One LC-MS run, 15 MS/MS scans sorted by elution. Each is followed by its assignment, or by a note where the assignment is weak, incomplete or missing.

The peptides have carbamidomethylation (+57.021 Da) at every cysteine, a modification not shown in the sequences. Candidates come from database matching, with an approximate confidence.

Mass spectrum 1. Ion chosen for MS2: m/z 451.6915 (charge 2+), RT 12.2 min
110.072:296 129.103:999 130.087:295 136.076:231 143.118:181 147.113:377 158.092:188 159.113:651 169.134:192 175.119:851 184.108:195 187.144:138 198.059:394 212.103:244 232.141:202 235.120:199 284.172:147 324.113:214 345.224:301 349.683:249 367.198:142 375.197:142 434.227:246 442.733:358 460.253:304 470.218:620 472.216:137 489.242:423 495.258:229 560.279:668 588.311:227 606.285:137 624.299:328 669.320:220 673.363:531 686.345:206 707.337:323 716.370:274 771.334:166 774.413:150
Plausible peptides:
  MM[Oxidation]EGAGYK	probable, 85%
  M[Oxidation]MEGAGYK	outside chance, 10%
These differ only in where the modification sits.
Mods: oxidation on M2 | Molecular formula: C37H59N9O13S2 | Monoisotopic mass: 901.3674 Da | Share of listed intensity explained: 26% | Precursor neutral mass: 901.368 Da | Order not shown by the fragments: G4-A5, G6-Y7
Fragment annotation, assuming the first: y1-H2O = 129.10, y1 = 147.11, y6 = 624.30, y7-CH4SO = 707.34, y1-NH3 = 130.09, immonium Y = 136.08, y5 = 495.26, y7 = 771.33, y3 = 367.20, y6-H2O = 606.29

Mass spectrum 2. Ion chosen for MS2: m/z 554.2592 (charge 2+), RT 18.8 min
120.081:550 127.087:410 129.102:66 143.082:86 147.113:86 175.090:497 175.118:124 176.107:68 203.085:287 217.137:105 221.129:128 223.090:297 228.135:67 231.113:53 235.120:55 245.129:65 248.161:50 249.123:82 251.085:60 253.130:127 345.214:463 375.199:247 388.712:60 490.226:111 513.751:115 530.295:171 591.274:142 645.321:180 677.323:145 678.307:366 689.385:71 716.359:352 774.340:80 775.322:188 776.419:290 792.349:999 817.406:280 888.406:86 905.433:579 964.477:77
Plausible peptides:
  AMINSTN[Deamidated]AER	secure, 99%
Mods: deamidation on N7 | Molecular formula: C43H74N14O18S | Monoisotopic mass: 1106.5026 Da | Share of listed intensity explained: 46% | Precursor neutral mass: 1106.504 Da | Order not shown by the fragments: A1-M2, A8-E9
Fragment annotation: y7 = 792.35, y8 = 905.43, a2 = 175.09, y6 = 678.31, b2 = 203.09, y3 = 375.20, y7-NH3 = 775.32, y5 = 591.27, y1 = 175.12, y4 = 490.23, y8-NH3 = 888.41, y7-H2O = 774.34, int(IN) = 228.14

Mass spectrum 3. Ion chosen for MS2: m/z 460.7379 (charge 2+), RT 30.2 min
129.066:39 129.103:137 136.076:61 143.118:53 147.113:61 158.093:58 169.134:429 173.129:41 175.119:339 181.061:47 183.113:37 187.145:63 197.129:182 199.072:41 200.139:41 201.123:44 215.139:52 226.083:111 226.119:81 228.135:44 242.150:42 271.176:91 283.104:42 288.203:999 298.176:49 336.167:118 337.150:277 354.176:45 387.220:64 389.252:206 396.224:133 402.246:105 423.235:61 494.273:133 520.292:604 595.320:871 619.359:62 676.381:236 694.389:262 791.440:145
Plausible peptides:
  ENGVMTLR selected as M+1	secure, 99%
Mods: none | Molecular formula: C37H66N12O13S | Monoisotopic mass: 918.4593 Da | Share of listed intensity explained: 47% | Precursor neutral mass: 919.461 Da (M+1 peak) | Order not shown by the fragments: E1-N2
Fragment annotation: y2 = 288.20, y4 = 520.29, y1 = 175.12, y6 = 676.38, y3 = 389.25, int(TL-H2O) = 197.13, b2-H2O = 226.08, y2-NH3 = 271.18, int(TL-CO) = 187.15, y5 = 619.36, y1-NH3 = 158.09, int(TL) = 215.14, b3-H2O = 283.10

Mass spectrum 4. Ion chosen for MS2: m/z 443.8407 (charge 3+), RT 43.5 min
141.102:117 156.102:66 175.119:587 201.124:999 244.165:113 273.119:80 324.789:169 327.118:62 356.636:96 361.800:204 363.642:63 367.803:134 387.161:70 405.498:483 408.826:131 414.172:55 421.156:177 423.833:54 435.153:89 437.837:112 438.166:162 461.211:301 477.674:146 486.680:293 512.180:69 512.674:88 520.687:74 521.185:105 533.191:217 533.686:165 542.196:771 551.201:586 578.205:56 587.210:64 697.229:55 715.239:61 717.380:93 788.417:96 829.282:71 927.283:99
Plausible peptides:
  DIEAAMAEGNDR and a calcium ion in place of two protons (+37.947 Da), position not fixed by the fragments	uncertain, 40%
  something else	uncertain, 60%
Precursor neutral mass: 1328.500 Da
Fragment annotation: a2 = 201.12, y10-H2O^2 = 542.20, y1 = 175.12, y10^2 = 551.20, y11^3 = 405.50, y4 = 461.21, y9^2 = 486.68, y9^3 = 324.79, prec-NH3^3 = 438.17, y9-H2O^2 = 477.67, y10^3 = 367.80, prec-H2O^3 = 437.84, y2-NH3 = 273.12, y3-NH3 = 387.16

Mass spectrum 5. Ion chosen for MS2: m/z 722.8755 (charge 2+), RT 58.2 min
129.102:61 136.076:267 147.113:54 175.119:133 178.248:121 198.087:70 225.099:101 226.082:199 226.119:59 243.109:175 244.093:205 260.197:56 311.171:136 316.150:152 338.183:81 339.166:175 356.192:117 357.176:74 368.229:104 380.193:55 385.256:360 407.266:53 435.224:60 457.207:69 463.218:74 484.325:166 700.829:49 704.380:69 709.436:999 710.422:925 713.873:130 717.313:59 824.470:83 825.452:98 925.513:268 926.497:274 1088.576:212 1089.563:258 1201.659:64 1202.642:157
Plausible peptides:
  QNLYTDPQ[Deamidated]VPIR	probable, 85%
  something else	outside chance, 15%
Mods: deamidation on Q8 | Molecular formula: C64H101N17O21 | Monoisotopic mass: 1443.7358 Da | Share of listed intensity explained: 55% | Precursor neutral mass: 1443.736 Da | Order not shown by the fragments: Q1-N2, P7-Q8, P10-I11
Fragment annotation: y6 = 710.42, y3 = 385.26, y8 = 926.50, immonium Y = 136.08, y9 = 1089.56, b2-NH3 = 226.08, b2 = 243.11, b3-NH3 = 339.17, y4 = 484.33, y10 = 1202.64, y1 = 175.12, prec-H2O^2 = 713.87, b3 = 356.19, y3-NH3 = 368.23, b2-H2O = 225.10, y7 = 825.45, b3-H2O = 338.18, b6-H2O = 717.31

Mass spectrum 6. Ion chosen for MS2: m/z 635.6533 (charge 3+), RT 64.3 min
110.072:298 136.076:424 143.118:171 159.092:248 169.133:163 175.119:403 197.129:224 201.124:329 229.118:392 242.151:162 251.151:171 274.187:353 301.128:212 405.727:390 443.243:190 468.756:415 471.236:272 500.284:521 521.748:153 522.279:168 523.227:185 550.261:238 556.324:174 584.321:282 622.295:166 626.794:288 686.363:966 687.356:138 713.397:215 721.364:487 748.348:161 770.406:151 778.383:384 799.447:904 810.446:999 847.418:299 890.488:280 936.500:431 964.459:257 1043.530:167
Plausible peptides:
  N[Deamidated]GGHGVVVGWMPAGQNPVK	probable, 85%
  something else	outside chance, 15%
Mods: deamidation on N1 | Molecular formula: C84H129N25O24S | Monoisotopic mass: 1903.9363 Da | Share of listed intensity explained: 28% | Precursor neutral mass: 1903.938 Da | Order not shown by the fragments: N1-V6, A13-K19
Fragment annotation: y8 = 810.45, b8 = 721.36, y8^2 = 405.73, b9 = 778.38, immonium H = 110.07, b10 = 964.46, immonium W = 159.09, y7 = 713.40, b6 = 523.23, b7 = 622.30

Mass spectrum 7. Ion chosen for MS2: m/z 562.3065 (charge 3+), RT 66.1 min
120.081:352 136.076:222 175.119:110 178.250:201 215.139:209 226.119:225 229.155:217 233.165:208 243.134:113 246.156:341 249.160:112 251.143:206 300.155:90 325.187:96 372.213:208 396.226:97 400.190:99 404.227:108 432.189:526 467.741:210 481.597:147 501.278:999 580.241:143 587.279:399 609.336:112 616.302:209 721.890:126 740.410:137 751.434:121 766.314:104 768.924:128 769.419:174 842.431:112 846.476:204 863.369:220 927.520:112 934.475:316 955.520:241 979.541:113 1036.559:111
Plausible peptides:
  IEPQVALPHLPEN[Deamidated]AR	probable, 85%
  something else	outside chance, 15%
Mods: deamidation on N13 | Molecular formula: C75H121N21O23 | Monoisotopic mass: 1683.8944 Da | Share of listed intensity explained: 29% | Precursor neutral mass: 1683.898 Da | Order not shown by the fragments: I1-E2, P3-Q4, V5-L7, P8-L10, P11-N13
Fragment annotation: y5 = 587.28, y2 = 246.16, y8 = 934.48, y8^2 = 467.74, a2 = 215.14, y13^3 = 481.60, y13^2 = 721.89, b7 = 751.43, b2 = 243.13, y11^2 = 609.34, y1 = 175.12, int(PQVA) = 396.23, int(PQV) = 325.19

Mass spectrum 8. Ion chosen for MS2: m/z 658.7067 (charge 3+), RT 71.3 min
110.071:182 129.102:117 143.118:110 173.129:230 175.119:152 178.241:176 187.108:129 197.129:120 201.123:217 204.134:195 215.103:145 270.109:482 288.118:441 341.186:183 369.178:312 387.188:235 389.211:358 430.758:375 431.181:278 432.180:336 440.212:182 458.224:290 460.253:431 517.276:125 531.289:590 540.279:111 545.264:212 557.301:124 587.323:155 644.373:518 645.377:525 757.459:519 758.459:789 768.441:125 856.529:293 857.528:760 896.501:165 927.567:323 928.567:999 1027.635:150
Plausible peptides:
  LVHENAVSLLQEHLLTR selected as M+2	uncertain, 60%
  something else	uncertain, 40%
Precursor neutral mass: 1973.098 Da (M+2 peak)
Fragment annotation: immonium H = 110.07, y7 = 896.50, y15^3 = 587.32, y1 = 175.12, y6 = 768.44

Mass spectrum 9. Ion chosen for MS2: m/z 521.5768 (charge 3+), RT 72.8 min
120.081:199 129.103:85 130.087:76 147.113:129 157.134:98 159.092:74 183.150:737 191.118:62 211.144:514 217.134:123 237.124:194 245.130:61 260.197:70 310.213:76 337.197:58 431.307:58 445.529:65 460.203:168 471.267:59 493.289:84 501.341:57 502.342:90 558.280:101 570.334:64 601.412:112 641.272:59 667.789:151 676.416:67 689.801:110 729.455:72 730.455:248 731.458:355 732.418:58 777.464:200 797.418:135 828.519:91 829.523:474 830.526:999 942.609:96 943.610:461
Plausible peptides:
  LAPGEAETLAAYYR, carrying a calcium ion in place of two protons (+37.947 Da) at an undetermined site	uncertain, 40%
  something else	uncertain, 60%
Precursor neutral mass: 1561.709 Da
Fragment annotation: y12^3 = 460.20, y12^2 = 689.80, a2 = 157.13, y11^2 = 641.27

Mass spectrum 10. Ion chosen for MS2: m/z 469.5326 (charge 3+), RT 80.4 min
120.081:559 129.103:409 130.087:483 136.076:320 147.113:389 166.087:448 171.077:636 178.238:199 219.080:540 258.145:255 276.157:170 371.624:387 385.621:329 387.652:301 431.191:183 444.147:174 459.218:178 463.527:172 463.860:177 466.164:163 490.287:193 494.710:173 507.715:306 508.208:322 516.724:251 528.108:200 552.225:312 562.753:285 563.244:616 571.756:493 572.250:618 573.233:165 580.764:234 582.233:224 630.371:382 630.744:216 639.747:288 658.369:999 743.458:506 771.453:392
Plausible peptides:
  DMQDIEFTIEK plus a calcium ion in place of two protons (+37.947 Da), site not determined	probable, 90%
Precursor neutral mass: 1405.576 Da
Fragment annotation: y9-NH3^2 = 572.25, immonium F = 120.08, a2 = 219.08, y9-H2O^2 = 571.76, y1-NH3 = 130.09, y1-H2O = 129.10, y1 = 147.11, y2-H2O = 258.15, y8^2 = 516.72, y9^2 = 580.76, b4 = 528.11, y4 = 490.29, y10^3 = 431.19, prec-NH3^3 = 463.86, prec-H2O^3 = 463.53, y2 = 276.16

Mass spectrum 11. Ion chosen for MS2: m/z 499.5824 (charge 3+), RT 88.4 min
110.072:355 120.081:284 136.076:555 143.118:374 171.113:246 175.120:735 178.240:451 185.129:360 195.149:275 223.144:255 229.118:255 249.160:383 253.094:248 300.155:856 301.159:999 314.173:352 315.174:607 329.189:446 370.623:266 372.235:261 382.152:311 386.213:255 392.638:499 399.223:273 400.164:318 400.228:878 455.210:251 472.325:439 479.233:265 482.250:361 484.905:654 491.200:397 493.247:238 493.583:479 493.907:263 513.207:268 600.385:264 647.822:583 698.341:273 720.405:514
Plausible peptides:
  TTLEGEDLQALLR, carrying a calcium ion in place of two protons (+37.947 Da) at an undetermined site	uncertain, 40%
  something else	uncertain, 60%
Precursor neutral mass: 1495.725 Da
Fragment annotation: y1 = 175.12, y11^2 = 647.82, prec-H2O^3 = 493.58, y4 = 472.33, y12^2 = 698.34, y5 = 600.39, prec-NH3^3 = 493.91

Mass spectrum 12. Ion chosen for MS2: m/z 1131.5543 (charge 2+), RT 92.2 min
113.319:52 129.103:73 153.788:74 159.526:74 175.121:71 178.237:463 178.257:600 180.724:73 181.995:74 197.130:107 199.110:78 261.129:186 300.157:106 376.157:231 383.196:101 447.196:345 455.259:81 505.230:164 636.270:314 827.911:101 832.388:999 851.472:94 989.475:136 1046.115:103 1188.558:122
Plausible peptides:
  M[Oxidation]LDAIGVDQIEAGVPVMGGDEK selected as M+2	probable, 90%
Mods: oxidation on M1 | Molecular formula: C95H158N24O35S2 | Monoisotopic mass: 2259.0763 Da | Share of listed intensity explained: 57% | Precursor neutral mass: 2261.094 Da (M+2 peak) | Order not shown by the fragments: M1-L2, I5-I10, E11-V14, P15-V16, G18-K22
Fragment annotation: y8 = 832.39, b4 = 447.20, y6 = 636.27, b3 = 376.16, b2 = 261.13, y5 = 505.23, y12 = 1188.56, b2-CH4SO = 197.13, int(LDA) = 300.16, b4-CH4SO = 383.20, y1-H2O = 129.10

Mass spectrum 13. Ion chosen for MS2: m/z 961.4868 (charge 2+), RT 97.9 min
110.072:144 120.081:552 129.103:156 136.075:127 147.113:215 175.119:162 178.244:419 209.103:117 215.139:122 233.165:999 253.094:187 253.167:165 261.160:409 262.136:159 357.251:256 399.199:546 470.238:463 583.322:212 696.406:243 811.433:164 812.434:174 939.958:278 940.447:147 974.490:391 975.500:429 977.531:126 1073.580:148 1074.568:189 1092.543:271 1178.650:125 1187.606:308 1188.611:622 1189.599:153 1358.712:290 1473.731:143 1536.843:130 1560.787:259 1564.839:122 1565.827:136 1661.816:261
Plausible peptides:
  FLTSDGIN[Deamidated]VYDLLAHDK	probable, 90%
Mods: deamidation on N8 | Molecular formula: C87H132N20O29 | Monoisotopic mass: 1920.9469 Da | Share of listed intensity explained: 67% | Protein match: Large ribosomal subunit protein uL4 (rplD, Q2RFP8) | Organism: Moorella thermoacetica | Precursor neutral mass: 1920.959 Da | Order not shown by the fragments: F1-L2, T3-S4, G6-I7
Fragment annotation: a2 = 233.17, y10 = 1188.61, immonium F = 120.08, y3 = 399.20, y4 = 470.24, y8 M+1 = 975.50, b2 = 261.16, y8 = 974.49, y12 = 1358.71, y15 = 1661.82, y6 = 696.41, y1 = 147.11, y5 = 583.32, int(HD) = 253.09, y7 = 811.43, y2 = 262.14, y1-H2O = 129.10, y9 = 1073.58, immonium H = 110.07, y13 = 1473.73, immonium Y = 136.08, int(LT) = 215.14, int(AH) = 209.10

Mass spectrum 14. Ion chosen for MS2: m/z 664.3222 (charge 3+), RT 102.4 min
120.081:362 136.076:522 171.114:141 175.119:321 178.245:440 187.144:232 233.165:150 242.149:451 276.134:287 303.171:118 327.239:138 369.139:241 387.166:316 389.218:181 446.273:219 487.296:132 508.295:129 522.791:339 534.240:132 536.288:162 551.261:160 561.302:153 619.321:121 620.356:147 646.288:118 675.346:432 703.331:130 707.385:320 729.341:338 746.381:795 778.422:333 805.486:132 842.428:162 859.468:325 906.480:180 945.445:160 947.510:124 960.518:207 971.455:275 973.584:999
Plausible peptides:
  EAADYIFGYTIANDVTAR selected as M+1	probable, 90%
Mods: none | Molecular formula: C89H132N22O30 | Monoisotopic mass: 1988.9480 Da | Share of listed intensity explained: 34% | Precursor neutral mass: 1989.945 Da (M+1 peak) | Order not shown by the fragments: E1-Y9, V15-A17
Fragment annotation: y7 = 746.38, immonium Y = 136.08, y6 = 675.35, immonium F = 120.08, y8 = 859.47, y1 = 175.12, b4-H2O = 369.14, y4 = 446.27, y9 = 960.52, y5 = 561.30

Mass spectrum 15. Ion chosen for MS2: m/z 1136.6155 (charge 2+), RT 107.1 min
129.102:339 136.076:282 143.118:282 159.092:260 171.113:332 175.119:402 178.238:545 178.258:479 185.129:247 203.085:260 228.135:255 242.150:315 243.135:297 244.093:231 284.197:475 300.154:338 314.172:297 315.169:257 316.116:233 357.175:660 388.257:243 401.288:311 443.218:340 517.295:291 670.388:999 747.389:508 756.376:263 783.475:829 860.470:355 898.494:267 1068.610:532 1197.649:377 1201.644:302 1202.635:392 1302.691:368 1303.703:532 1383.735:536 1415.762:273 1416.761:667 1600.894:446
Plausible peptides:
  AMLQDIAILTGGQVITEEAGLK selected as M+1	favoured, 80%
  something else	outside chance, 20%
Precursor neutral mass: 2271.216 Da (M+1 peak)
Fragment annotation: y14 M+1 = 1416.76, y13 M+1 = 1303.70, y7 = 747.39, y13 = 1302.69, y8 = 860.47, y1-H2O = 129.10, y12 = 1201.64, y5 = 517.30, y14 = 1415.76, b2 = 203.09, y4 = 388.26

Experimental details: Species sampled: Moorella thermoacetica ATCC 39073. The sample: strain: ATCC 39073. The enzyme used for digestion was trypsin. The peptide ions were fragmented by HCD; the mass spectrometer was Orbitrap Fusion Lumos.